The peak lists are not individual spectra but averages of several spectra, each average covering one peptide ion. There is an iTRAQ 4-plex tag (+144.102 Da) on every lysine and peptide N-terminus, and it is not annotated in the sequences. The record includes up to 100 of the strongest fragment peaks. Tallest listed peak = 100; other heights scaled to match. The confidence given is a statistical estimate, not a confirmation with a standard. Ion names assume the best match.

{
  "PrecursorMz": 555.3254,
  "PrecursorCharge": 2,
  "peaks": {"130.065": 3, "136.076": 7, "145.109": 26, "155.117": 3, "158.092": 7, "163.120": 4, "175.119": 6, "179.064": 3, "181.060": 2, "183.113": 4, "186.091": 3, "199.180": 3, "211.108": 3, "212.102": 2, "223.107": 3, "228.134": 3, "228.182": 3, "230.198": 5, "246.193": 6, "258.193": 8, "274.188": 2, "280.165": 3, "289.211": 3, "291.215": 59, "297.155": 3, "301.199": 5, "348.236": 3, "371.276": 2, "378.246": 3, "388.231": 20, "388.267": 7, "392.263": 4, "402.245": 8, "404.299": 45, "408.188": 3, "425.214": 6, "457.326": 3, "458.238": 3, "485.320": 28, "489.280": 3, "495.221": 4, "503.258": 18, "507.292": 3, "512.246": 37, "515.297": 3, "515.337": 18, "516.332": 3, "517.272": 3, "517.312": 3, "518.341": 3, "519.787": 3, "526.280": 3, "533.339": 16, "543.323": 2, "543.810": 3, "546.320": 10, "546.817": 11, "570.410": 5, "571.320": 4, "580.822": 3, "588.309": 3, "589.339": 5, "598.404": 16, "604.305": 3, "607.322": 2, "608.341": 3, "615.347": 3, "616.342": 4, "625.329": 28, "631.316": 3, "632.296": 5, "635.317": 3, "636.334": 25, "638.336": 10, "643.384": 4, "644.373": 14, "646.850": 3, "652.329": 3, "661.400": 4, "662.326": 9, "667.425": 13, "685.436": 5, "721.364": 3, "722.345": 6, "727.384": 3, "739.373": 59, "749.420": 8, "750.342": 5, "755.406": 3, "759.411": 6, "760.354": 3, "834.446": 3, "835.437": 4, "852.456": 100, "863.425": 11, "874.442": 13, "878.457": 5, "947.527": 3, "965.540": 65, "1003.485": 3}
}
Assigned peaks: 136.076 = imm(Y), 145.109 = cleaved tag, 158.092 = y1-NH3, 175.119 = y1, 228.134 = internal IN, 230.198 = a1, 258.193 = b1, 371.276 = b2, 408.188 = y3-NH3, 425.214 = y3, 457.326 = a3, 485.320 = b3, 495.221 = y4-NH3, 512.246 = y4, 546.320 = precursor-H2O(2+), 546.817 = precursor-NH3(2+), 570.410 = a4, 598.404 = b4, 607.322 = y5-H2O, 625.329 = y5, 667.425 = b5-H2O, 685.436 = b5, 721.364 = y6-H2O, 722.345 = y6-NH3, 739.373 = y6, 834.446 = y7-H2O, 835.437 = y7-NH3, 852.456 = y7
Call: IINLSYSR
Match confidence: secure
Chemical formula: C47[13C]3H84N13[15N]O14
Monoisotopic mass: 1108.6362 Da
Bond coverage: 6 of 7

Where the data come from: Taxonomy: Plasmodium falciparum. Fragmentation used: HCD.